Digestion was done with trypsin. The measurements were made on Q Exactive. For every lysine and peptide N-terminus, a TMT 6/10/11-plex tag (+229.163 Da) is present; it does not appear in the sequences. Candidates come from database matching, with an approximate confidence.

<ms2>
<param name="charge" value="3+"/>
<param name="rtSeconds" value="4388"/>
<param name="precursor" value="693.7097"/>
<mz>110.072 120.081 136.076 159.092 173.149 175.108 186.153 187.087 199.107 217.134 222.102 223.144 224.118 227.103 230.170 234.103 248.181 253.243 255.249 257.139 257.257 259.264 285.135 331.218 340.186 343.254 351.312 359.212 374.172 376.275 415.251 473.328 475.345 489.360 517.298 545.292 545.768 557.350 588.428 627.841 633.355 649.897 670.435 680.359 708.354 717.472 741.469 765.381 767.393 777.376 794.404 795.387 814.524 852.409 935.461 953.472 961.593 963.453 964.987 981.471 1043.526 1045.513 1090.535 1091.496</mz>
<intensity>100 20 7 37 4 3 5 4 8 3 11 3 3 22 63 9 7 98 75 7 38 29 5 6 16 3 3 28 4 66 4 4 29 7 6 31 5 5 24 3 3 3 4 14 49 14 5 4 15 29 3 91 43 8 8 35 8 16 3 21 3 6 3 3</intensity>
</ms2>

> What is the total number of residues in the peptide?
12 amino acid residues.

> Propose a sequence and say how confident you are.
EWYSWHFPELVK - 0.99

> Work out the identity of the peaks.
110.072 [immonium H]; 120.081 [immonium F]; 136.076 [immonium Y]; 159.092 [immonium W]; 199.107 [int PE-CO]; 227.103 [int PE]; 230.170 [whole tag]; 257.139 [int HF-CO]; 285.135 [int HF]; 331.218 [a1]; 340.186 [int PEL]; 359.212 [b1]; 374.172 [int FPE]; 376.275 [y1]; 475.345 [y2]; 517.298 [a2]; 545.292 [b2]; 588.428 [y3]; 680.359 [a3]; 708.354 [b3]; 717.472 [y4]; 767.393 [a4]; 777.376 [b4-H2O]; 795.387 [b4]; 814.524 [y5]; 953.472 [a5]; 961.593 [y6]; 963.453 [b5-H2O]; 981.471 [b5]

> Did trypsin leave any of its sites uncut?
None were missed.

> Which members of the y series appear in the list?
y1, y2, y3, y4, y5 and y6.

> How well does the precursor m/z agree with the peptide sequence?
Calculated m/z: 693.7083; error: +2.0 ppm.